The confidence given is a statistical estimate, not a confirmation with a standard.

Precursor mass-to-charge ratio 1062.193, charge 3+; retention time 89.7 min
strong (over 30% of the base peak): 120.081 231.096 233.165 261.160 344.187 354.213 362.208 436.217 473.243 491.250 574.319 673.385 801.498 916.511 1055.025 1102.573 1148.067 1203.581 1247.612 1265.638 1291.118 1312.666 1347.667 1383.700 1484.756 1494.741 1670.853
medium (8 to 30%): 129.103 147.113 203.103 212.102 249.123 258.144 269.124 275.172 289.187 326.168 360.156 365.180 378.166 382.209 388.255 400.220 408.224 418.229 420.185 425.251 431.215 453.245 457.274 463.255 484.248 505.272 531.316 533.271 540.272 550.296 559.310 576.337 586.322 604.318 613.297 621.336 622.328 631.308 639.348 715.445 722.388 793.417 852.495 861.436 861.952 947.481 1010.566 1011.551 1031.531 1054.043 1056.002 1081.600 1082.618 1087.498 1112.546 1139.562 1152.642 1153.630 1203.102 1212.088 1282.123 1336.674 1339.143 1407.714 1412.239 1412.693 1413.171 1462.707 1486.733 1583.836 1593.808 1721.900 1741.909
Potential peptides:
  LFTELSAQADSQGDKVSAAYADDKVGELQK | 99%
Elemental formula: C137H218N36O51 | Calculated monoisotopic mass: 3183.5572 Da | Intensity explained: 55% | Cleavages seen: 24 of 29 | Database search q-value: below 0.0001 | Protein: Ferritin-like protein (napA, A0AAI8MLH8) | Protein positions: 106-135
Labelled peaks: 233.165 (a_2), 1291.118 (y_25++), 261.160 (b_2), 574.319 (y_5), 1494.741 (y_14), 916.511 (y_8), 120.081 (Imm-F), 231.096 (int TE), 1148.067 (y_22++), 1247.612 (y_24++), 491.250 (b_4), 1102.573 (y_10), 1265.638 (y_11), 1055.025 (y_20++), 1203.581 (y_23-NH3++), 473.243 (b_4-H2O), 1347.667 (y_26++), 673.385 (y_6), 362.208 (b_3), 1031.531 (y_9), 1336.674 (y_12), 1462.707 (y_28++), 129.103 (y_1-H2O), 1593.808 (y_15), 1112.546 (y_21++), 378.166 (int FTE), 360.156 (int FTE-H2O), 388.255 (y_3), 1212.088 (y_23++), 1407.714 (y_13), 586.322 (b_5-H2O), 249.123 (int FT), 258.144 (y_2-NH3), 463.255 (a_4), 1282.123 (y_25-H2O++), 147.113 (y_1), 203.103 (int TE-CO), 947.481 (y_18++), 1721.900 (y_16), 400.220 (int LSAQ), 431.215 (int TELS), 1339.143 (y_26-NH3++), 275.172 (y_2)

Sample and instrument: The sample originates from Helicobacter cinaedi CCUG 18818 = ATCC BAA-847. The sample: strain: ATCC BAA-847. Protease used: trypsin. Analysis was carried out on Q Exactive HF.